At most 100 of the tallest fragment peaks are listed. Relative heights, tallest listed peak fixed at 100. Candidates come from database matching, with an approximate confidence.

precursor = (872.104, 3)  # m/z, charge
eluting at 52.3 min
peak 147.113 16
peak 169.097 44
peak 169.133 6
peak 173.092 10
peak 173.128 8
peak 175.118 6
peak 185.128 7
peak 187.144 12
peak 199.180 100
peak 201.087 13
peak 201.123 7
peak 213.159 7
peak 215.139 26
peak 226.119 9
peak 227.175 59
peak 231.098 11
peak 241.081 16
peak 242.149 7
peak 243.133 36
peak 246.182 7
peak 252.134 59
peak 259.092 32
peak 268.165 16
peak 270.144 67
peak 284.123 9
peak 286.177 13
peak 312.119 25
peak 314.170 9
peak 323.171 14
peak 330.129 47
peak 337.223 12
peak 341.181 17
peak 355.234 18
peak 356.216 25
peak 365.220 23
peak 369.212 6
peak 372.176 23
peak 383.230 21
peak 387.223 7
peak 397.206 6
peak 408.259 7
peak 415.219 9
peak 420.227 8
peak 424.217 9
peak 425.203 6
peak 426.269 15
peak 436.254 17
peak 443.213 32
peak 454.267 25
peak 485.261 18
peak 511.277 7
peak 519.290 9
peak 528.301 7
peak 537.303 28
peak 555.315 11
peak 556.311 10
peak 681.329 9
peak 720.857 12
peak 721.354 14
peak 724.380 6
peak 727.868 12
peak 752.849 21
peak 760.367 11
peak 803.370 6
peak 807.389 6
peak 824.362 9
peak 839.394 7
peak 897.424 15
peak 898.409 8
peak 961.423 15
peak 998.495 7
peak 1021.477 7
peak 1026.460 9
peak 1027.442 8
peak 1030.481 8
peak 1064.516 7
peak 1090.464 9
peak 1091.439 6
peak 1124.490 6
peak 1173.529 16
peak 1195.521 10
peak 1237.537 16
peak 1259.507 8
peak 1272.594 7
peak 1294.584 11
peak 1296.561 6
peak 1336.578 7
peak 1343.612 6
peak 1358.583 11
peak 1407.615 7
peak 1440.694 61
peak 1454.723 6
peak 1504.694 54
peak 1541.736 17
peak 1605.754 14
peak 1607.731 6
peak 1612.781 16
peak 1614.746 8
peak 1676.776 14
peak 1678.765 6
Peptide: IIEEAPATIATPAVFEHM[Oxidation]EQCAVK
Probability: 0.99
Bond coverage: 14 of 23; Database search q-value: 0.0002; Species: Homo sapiens
Peak annotations:
| m/z | ion |
|---|---|
| 199.180 | a2 |
| 270.144 | internal-PAT |
| 1440.694 | y13-CH4SO |
| 252.134 | internal-PAT-H2O |
| 227.175 | b2 |
| 1504.694 | y13 |
| 330.129 | internal-EEA |
| 443.213 | internal-IEEA |
| 356.216 | b3 |
| 454.267 | internal-PATIA |
| 312.119 | internal-EEA-H2O |
| 372.176 | internal-IEE |
| 383.230 | internal-PATI |
| 752.849 | y13²⁺ |
| 485.261 | b4 |
| 1541.736 | y14-CH4SO |
| 341.181 | internal-APAT |
| 1173.529 | y10-CH4SO |
| 268.165 | internal-PAV |
| 1237.537 | y10 |
| 1612.781 | y15-CH4SO |
| 147.113 | y1 |
| 897.424 | y8-CH4SO |
| 961.423 | y8 |
| 1676.776 | y15 |
| 1605.754 | y14 |
| 286.177 | internal-ATI |
| 760.367 | y7-CH4SO |
| 555.315 | internal-PATIAT |
| 1090.464 | y9 |
| 824.362 | y7 |
| 1026.460 | y9-CH4SO |
| 420.227 | y4 |
| 1021.477 | y19-NH3²⁺ |
| 246.182 | y2 |
| 387.223 | internal-TIAT |
| 369.212 | internal-TPAV |
| 724.380 | b7 |
| 803.370 | y14²⁺ |

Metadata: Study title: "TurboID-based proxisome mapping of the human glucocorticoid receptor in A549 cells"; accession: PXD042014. Sample: Homo sapiens. Sample details: strain: A549; material: cells; extract: streptavidin pull-down of biotinylated proteins. Cleaved with trypsin. For these measurements the instrument was Q Exactive HF and fragmentation was done by HCD.